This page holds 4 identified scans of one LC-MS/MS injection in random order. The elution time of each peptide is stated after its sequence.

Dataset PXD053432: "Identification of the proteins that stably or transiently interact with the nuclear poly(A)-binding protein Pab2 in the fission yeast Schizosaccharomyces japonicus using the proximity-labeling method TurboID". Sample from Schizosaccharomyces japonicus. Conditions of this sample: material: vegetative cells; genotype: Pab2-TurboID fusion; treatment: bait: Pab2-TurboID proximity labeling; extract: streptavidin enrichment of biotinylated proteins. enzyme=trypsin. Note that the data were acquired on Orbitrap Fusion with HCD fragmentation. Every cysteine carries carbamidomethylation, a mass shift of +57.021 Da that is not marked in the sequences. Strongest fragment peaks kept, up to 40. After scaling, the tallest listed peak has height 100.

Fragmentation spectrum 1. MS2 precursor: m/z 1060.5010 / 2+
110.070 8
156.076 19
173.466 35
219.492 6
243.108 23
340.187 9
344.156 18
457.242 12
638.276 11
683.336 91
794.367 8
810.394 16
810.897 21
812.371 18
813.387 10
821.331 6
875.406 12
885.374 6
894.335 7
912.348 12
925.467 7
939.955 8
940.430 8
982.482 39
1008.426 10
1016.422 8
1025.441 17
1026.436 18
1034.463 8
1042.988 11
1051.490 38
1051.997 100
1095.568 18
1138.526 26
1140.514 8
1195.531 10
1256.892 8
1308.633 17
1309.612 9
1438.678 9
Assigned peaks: 156.076 = y1 +H; 243.108 = y2 +S; 344.156 = y3 +T; 457.242 = y4 +L; 683.336 = y6 +PE; 812.371 = y7 +E; 925.467 = y8 +L; 982.482 = y9 +G; 1095.568 = y10 +L; 810.394 = y14(2+); 638.276 = b5; 912.348 = b7 +CN; 1025.441 = b8 +L; 1138.526 = b9 +L; 1195.531 = b10 +G; 1308.633 = b11 +L; 794.367 = y7-18; 894.335 = b7-18; 1051.490 = p-18(2+); 1051.997 = p-17(2+); 340.187 = int(LEP); 110.070 = imm(H); 810.897 = y14(2+) 13C; 1026.436 = b8 13C
Best candidate: EIEEHCNLLGLEPELTSH, probability 0.99
tR = 46.7 min

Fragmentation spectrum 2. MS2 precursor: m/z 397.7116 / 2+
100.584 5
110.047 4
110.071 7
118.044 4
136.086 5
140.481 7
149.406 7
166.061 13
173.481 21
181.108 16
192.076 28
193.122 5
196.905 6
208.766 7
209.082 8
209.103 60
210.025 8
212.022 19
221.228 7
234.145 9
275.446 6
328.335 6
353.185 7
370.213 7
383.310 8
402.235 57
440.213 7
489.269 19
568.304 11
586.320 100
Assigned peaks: 234.145 = y2 +SK; 402.235 = y4 +PA; 489.269 = y5 +S; 586.320 = y6 +P; 209.103 = b2 +AH; 568.304 = y6-18; 353.185 = y7-18(2+); 181.108 = a2; 440.213 = int(PSPAS); 110.071 = imm(H)
Best candidate: AHPSPASK, probability 0.98
tR = 6.2 min

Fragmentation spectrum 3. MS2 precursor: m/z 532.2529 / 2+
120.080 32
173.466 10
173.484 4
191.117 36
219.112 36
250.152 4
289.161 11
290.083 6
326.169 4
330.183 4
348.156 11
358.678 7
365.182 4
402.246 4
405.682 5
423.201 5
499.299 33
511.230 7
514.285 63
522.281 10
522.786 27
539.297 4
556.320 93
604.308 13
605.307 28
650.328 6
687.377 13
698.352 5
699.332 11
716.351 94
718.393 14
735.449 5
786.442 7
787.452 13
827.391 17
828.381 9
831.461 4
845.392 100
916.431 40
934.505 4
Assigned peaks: 289.161 = y2 +NR; 402.246 = y3 +I; 499.299 = y4 +P; 250.152 = y4(2+); 556.320 = y5 +G; 716.351 = y6 +C; 358.678 = y6(2+); 845.392 = y7 +E; 423.201 = y7(2+); 916.431 = y8 +A; 219.112 = b2 +FA; 348.156 = b3 +E; 539.297 = y5-17; 191.117 = a2; 290.083 = int(EC); 120.080 = imm(F)
Best candidate: FAECGPINR, probability 0.99
tR = 23.0 min

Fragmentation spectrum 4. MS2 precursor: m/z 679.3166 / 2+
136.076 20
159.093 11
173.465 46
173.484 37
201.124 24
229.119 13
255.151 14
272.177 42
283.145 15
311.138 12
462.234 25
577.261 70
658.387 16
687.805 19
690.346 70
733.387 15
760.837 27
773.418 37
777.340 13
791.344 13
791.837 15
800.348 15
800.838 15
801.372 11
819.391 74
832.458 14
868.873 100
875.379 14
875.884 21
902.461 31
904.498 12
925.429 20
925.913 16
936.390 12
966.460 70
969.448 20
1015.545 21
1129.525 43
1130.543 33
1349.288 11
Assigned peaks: 462.234 = y4; 577.261 = y5 +N[+0.9840]; 690.346 = y6 +L; 819.391 = y7 +E; 966.460 = y8 +F; 1129.525 = y9 +Y; 229.119 = b2 +EV; 801.372 = y7-18; 201.124 = a2; 136.076 = imm(Y)
Best candidate: EVYFELN[+0.9840]GETR, probability 0.99
tR = 41.5 min